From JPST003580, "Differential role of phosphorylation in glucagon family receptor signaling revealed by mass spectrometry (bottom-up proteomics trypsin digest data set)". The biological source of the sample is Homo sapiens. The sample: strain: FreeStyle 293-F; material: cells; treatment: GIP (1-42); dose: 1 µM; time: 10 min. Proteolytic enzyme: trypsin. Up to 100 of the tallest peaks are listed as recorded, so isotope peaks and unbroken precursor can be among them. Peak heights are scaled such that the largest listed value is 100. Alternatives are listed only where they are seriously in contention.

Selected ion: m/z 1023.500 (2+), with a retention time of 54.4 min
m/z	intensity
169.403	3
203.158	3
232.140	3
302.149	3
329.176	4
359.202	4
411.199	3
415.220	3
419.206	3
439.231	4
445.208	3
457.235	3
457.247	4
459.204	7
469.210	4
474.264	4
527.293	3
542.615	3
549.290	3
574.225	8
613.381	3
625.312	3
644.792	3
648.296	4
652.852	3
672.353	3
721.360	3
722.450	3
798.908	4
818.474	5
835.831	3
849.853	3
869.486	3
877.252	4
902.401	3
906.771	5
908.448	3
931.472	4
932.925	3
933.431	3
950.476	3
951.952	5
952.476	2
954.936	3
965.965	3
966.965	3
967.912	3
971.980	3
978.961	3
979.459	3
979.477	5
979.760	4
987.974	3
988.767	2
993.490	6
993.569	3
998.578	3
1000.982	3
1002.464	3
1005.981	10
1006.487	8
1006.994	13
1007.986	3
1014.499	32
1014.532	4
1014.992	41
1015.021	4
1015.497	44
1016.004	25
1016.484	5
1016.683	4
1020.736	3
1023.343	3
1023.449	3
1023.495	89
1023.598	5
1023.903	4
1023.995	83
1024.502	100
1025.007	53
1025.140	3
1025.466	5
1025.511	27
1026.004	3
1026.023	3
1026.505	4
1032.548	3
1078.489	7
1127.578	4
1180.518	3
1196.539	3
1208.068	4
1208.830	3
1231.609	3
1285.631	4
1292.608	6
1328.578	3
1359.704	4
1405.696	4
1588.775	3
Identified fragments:
- 359.202: y3
- 648.296: y6
- 1359.704: y13
- 459.204: b4
- 574.225: b5
- 902.401: b8
- 1285.631: b12
- 1127.578: y11-17
- 950.476: y18-18(2+)
- 1014.499: precursor-18(2+)
Potential peptides: {"[Carbamidomethyl]-AMQADISQAAQILSSDPSR": "long shot"}